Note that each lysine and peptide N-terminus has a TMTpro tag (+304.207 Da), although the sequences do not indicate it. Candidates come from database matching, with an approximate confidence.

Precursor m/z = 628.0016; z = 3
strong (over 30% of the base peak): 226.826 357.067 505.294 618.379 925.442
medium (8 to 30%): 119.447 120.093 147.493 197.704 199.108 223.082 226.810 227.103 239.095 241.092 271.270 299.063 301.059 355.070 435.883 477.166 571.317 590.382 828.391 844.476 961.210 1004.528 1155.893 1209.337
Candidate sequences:
1. EAIPELPTFEEFR (90%)
Formula: C81[13C]7H133N17[15N]2O26; Intensity explained: 30%; Backbone bonds with an ion: 5 of 12; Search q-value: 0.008; Neutral mass: 1880.983 Da; Order not fixed by the main ion series: E1-A2, P4-E5, T8-R13
Peak labels: b2+ = 505.294, a3+ = 590.382, b3+ = 618.379, y6+ = 828.391, b5+ = 844.476, y7+ = 925.442

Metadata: Protease used: trypsin. The mass spectrometer used for acquisition was Orbitrap Fusion Lumos.